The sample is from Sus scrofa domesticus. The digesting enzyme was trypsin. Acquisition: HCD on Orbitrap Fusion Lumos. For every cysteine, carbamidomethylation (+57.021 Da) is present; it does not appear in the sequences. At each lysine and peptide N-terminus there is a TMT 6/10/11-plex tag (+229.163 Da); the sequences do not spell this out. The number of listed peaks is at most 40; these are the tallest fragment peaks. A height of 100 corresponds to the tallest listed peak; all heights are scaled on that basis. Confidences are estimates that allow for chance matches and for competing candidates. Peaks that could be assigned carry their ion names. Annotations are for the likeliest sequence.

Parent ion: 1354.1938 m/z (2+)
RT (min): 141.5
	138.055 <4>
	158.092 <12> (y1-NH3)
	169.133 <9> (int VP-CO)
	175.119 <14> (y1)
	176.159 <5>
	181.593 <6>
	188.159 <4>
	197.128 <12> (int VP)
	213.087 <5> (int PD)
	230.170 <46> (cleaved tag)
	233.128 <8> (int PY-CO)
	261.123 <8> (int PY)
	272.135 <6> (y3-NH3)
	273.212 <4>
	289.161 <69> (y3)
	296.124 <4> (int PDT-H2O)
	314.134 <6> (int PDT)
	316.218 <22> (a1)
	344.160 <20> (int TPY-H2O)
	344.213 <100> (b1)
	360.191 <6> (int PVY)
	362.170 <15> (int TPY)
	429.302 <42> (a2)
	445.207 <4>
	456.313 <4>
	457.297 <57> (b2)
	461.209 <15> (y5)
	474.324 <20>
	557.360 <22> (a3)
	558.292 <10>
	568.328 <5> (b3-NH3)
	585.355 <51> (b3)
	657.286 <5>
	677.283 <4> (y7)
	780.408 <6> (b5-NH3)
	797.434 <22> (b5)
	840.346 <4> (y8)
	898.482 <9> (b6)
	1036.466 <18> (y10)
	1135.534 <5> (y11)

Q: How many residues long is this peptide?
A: 23 residues.

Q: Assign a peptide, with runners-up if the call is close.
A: NLQPDTPYTITVVPVYSEGDGGR (high)

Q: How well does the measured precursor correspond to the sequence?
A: Error in ppm: +1.0 (calculated m/z 1354.1925).

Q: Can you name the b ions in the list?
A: b1, b2, b3, b5 and b6.

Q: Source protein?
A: Collagen alpha-1(XII) chain (COL12A1, A0A4X1UX90), residues 1904 to 1926 (not unique: other genes encoding it, 1).

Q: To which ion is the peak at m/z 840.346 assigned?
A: You are looking at y8 at m/z 840.346, which corresponds to the last 8 residues (YSEGDGGR), charge 1+.